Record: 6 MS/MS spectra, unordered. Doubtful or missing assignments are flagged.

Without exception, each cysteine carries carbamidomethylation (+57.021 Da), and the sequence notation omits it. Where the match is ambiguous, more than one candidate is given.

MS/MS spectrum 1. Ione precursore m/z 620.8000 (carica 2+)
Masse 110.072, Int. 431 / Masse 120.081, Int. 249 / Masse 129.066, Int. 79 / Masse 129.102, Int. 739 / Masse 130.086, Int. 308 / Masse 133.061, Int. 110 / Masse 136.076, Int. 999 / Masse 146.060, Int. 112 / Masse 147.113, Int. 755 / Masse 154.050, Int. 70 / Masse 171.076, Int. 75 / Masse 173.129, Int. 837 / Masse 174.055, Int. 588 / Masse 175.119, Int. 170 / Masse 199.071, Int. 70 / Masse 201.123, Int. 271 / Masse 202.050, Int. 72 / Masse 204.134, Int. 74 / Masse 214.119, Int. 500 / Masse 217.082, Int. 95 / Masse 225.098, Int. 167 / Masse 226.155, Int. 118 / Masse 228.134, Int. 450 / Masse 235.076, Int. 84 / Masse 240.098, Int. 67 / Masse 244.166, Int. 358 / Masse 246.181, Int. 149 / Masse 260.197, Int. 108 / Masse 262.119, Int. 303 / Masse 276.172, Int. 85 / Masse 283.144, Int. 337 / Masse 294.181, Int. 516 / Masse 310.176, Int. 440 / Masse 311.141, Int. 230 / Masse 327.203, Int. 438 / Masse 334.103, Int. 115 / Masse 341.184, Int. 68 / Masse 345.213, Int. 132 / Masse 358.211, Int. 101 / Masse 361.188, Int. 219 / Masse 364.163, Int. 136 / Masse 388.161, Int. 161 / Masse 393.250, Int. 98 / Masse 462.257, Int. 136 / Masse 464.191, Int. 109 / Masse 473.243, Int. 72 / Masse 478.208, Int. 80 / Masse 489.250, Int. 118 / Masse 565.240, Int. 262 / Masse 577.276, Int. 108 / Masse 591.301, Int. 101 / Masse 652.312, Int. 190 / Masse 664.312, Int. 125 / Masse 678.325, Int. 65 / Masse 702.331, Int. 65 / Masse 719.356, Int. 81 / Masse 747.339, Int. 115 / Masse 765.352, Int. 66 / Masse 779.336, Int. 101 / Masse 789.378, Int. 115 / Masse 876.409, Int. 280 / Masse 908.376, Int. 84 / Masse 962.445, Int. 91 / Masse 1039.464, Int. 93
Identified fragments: 110.072 = imm. H, 129.102 = y1-H2O, 130.086 = y1-NH3, 136.076 = imm. Y, 147.113 = y1, 173.129 = a2, 201.123 = b2, 226.155 = y2-H2O, 244.166 = y2, 341.184 = y3-NH3, 358.211 = y3, 388.161 = YSH internal, 489.250 = y4, 652.312 = y5, 789.378 = y6, 876.409 = y7, 1039.464 = y8
Peptide candidates:
1) SLYSHYMNPK selected as M+1 (0.90)
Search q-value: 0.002

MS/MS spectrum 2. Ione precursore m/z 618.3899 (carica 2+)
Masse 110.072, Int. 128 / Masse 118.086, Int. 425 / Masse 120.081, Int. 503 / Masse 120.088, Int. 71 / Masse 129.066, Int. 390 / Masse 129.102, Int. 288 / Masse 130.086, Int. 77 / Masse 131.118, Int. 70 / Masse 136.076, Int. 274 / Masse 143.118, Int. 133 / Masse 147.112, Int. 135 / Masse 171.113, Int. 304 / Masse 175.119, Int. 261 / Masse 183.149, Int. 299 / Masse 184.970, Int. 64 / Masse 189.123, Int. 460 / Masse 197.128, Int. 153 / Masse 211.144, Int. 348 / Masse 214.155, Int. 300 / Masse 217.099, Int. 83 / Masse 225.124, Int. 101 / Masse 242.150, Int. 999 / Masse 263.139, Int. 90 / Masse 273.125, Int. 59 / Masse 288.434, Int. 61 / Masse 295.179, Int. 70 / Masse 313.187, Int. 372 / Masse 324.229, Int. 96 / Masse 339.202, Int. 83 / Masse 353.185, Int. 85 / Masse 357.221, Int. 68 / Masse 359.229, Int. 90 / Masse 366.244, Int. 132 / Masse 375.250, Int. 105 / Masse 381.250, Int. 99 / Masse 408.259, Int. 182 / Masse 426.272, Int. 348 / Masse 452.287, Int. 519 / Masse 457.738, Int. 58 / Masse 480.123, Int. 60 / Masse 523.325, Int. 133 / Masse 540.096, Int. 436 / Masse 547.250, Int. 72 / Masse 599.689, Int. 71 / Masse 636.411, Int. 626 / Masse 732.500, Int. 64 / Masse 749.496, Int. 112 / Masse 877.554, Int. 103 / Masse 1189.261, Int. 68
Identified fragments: 118.086 = y1, 129.066 = GA internal, 171.113 = y2-H2O, 183.149 = LP-CO internal, 189.123 = y2, 211.144 = LP internal, 214.155 = a2, 225.124 = b2-NH3, 242.150 = b2, 295.179 = b3-H2O, 313.187 = b3, 324.229 = LPI internal, 359.229 = y4, 408.259 = b4-H2O, 426.272 = b4, 452.287 = PILQ internal, 523.325 = b5, 636.411 = b6, 749.496 = b7, 877.554 = b8
Peptide candidates:
1) QLALPILQIGAV (0.99)
Error: +0.3 ppm; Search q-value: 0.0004

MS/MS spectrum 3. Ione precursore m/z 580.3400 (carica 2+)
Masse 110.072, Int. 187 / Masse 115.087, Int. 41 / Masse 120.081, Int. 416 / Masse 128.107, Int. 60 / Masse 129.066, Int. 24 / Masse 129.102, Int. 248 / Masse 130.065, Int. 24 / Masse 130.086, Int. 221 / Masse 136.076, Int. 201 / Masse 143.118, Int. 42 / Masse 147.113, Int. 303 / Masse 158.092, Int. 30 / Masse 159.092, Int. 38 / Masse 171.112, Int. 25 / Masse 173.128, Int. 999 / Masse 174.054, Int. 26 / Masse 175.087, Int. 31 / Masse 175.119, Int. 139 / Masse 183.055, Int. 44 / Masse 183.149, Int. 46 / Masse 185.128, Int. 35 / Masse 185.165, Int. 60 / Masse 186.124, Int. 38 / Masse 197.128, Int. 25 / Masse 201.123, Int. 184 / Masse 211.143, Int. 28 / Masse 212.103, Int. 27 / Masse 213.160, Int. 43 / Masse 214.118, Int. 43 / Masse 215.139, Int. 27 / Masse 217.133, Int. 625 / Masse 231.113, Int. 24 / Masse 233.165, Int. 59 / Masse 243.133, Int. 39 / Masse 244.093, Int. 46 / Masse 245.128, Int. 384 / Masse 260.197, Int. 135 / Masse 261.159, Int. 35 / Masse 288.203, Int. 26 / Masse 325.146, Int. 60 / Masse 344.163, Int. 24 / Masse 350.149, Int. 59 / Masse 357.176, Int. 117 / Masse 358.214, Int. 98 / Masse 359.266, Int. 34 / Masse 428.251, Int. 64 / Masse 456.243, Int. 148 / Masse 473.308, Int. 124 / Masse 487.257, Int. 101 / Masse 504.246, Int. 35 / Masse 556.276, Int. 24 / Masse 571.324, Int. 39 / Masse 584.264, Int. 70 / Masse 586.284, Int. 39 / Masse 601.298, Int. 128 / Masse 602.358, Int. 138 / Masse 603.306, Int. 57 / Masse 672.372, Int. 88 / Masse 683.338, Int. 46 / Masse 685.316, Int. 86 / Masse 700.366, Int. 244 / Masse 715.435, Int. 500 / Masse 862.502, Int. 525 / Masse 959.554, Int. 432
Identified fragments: 120.081 = imm. F, 129.102 = y1-H2O, 130.086 = y1-NH3, 147.113 = y1, 173.128 = a2, 183.149 = IP-CO internal, 185.165 = VL-CO internal, 186.124 = NV-CO internal, 201.123 = b2, 211.143 = IP internal, 213.160 = VL internal, 214.118 = NV internal, 215.139 = IE-CO internal, 217.133 = PF-CO internal, 233.165 = FI-CO internal, 243.133 = IE internal, 244.093 = EN internal, 245.128 = PF internal, 260.197 = y2, 261.159 = FI internal, 357.176 = IEN internal, 358.214 = IPF internal, 359.266 = y3, 456.243 = IENV internal, 473.308 = y4, 487.257 = PFIE internal, 504.246 = FIEN internal, 601.298 = PFIEN internal, 700.366 = PFIENV internal, 715.435 = y6, 862.502 = y7, 959.554 = y8
Peptide candidates:
1) SIPFIENVLK (0.50)
2) SIPFIENVIK (0.50)
I/L variants: identical fragment masses.

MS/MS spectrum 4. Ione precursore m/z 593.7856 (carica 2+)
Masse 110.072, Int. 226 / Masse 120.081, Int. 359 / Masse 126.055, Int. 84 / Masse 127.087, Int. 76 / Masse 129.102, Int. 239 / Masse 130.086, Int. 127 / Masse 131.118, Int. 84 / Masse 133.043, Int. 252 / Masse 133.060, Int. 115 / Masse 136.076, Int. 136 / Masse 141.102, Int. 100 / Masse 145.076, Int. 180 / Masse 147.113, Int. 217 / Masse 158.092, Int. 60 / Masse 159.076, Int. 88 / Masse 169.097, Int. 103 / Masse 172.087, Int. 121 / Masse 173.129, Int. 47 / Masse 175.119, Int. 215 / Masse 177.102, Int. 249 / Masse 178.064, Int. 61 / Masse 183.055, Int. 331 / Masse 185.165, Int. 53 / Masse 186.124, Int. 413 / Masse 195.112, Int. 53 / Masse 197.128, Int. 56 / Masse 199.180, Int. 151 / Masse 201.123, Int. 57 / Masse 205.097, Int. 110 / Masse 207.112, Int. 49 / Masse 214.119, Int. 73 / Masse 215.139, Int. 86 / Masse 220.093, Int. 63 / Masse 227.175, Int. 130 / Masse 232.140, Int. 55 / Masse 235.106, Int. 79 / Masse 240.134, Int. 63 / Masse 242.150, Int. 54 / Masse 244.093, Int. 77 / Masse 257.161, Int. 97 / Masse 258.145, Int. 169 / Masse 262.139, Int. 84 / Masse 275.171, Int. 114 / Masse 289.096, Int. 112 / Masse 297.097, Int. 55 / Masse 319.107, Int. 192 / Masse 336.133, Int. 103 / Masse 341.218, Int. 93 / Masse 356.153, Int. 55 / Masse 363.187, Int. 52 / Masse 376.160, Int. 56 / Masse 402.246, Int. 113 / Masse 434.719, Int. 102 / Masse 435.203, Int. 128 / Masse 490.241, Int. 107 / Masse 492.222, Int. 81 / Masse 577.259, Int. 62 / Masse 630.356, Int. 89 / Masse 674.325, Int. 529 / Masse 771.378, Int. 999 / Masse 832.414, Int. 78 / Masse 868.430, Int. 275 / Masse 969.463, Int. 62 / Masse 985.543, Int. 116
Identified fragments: 120.081 = imm. F, 158.092 = y1-NH3, 175.119 = y1, 177.102 = a2, 205.097 = b2, 376.160 = y2-NH3, 434.719 = y7^2, 490.241 = y3, 674.325 = y5, 771.378 = y6, 868.430 = y7
Peptide candidates:
1) GFNPPPSPW[+31.9898]R (0.90)
Error: -0.1 ppm; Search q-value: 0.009

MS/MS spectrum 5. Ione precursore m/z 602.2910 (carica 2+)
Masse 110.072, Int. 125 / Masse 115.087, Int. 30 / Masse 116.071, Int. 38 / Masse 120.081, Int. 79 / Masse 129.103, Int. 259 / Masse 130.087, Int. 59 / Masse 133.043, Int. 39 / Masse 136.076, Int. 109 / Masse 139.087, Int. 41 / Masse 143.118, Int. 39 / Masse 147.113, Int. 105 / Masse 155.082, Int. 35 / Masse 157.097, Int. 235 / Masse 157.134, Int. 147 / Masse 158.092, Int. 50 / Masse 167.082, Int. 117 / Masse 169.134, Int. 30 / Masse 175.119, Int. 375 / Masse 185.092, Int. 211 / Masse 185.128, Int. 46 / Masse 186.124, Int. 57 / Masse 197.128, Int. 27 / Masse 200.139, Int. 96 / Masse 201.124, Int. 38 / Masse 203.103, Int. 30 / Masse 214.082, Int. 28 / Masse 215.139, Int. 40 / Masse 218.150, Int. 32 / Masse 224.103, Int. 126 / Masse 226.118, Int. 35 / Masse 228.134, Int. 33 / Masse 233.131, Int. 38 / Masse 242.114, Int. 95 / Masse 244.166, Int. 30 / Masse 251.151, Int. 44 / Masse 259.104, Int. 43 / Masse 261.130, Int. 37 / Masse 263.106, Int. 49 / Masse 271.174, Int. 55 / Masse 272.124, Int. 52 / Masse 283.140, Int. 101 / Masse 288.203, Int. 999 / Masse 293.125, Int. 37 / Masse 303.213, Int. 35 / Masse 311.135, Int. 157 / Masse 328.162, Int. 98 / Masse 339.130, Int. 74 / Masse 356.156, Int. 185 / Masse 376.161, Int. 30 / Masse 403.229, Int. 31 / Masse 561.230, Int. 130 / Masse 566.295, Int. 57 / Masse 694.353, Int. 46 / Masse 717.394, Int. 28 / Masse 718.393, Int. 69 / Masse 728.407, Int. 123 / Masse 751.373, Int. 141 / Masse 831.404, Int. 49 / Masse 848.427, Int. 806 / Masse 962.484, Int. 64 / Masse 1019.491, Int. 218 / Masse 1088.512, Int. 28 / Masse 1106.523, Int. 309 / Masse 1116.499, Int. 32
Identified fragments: 136.076 = imm. Y, 155.082 = PG internal, 157.097 = a2, 158.092 = y1-NH3, 167.082 = b2-H2O, 175.119 = y1, 185.092 = b2, 224.103 = b3-H2O, 242.114 = b3, 259.104 = SGN internal, 271.174 = y2-NH3, 283.140 = PGQ internal, 288.203 = y2, 328.162 = a4, 339.130 = b4-NH3, 356.156 = b4, 403.229 = y3, 561.230 = PGQYD internal, 566.295 = y4, 694.353 = y5, 751.373 = y6, 831.404 = y7-NH3, 848.427 = y7, 1019.491 = y9, 1088.512 = y10-H2O, 1106.523 = y10
Peptide candidates:
1) PSGNPGQYDIR (0.99)
Error: -0.5 ppm; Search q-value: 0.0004

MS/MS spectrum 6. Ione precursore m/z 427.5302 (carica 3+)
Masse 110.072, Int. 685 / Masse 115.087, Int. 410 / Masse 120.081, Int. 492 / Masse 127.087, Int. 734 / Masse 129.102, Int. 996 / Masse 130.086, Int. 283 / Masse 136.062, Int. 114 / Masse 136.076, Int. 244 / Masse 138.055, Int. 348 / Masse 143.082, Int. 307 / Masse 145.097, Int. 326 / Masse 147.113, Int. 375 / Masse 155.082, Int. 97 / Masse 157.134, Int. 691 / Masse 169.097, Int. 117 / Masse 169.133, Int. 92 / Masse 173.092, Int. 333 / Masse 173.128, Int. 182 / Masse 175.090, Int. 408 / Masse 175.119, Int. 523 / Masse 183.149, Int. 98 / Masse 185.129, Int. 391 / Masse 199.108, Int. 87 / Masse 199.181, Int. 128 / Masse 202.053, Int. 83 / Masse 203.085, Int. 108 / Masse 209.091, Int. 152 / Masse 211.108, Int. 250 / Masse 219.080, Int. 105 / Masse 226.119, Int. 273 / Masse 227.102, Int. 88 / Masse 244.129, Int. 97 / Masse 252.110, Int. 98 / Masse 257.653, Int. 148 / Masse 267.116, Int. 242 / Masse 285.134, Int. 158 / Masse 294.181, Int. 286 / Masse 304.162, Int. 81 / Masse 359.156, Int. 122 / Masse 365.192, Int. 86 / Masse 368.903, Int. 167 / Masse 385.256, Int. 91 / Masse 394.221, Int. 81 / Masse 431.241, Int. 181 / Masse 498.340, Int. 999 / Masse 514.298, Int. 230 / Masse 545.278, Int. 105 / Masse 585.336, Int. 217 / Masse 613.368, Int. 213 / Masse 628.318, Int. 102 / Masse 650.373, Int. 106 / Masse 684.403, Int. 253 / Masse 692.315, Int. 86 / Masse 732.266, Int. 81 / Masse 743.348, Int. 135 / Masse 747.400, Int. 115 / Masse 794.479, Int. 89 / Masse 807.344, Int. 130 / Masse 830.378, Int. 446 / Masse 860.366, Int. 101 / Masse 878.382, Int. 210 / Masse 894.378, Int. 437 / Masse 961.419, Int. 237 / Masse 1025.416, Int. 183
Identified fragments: 110.072 = imm. H, 120.081 = imm. F, 129.102 = y1-H2O, 130.086 = y1-NH3, 147.113 = y1, 157.134 = a2, 185.129 = b2, 294.181 = y2, 431.241 = y3, 545.278 = y4, 628.318 = y5-CH4SO, 692.315 = y5, 743.348 = y6-CH4SO, 807.344 = y6, 830.378 = y7-CH4SO, 894.378 = y7, 961.419 = y8-CH4SO, 1025.416 = y8
Peptide candidates:
1) IAAMSDM[+15.9949]NHFK (0.99)
Error: -0.1 ppm

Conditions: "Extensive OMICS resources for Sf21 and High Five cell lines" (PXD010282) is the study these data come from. Organisms in this study: Spodoptera frugiperda and Trichoplusia ni. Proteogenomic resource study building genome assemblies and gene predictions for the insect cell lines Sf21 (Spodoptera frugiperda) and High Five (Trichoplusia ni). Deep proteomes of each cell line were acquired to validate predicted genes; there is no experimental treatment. Proteolysis was carried out with trypsin. Fragments with a clear isotope pattern were recalculated as singly charged ions.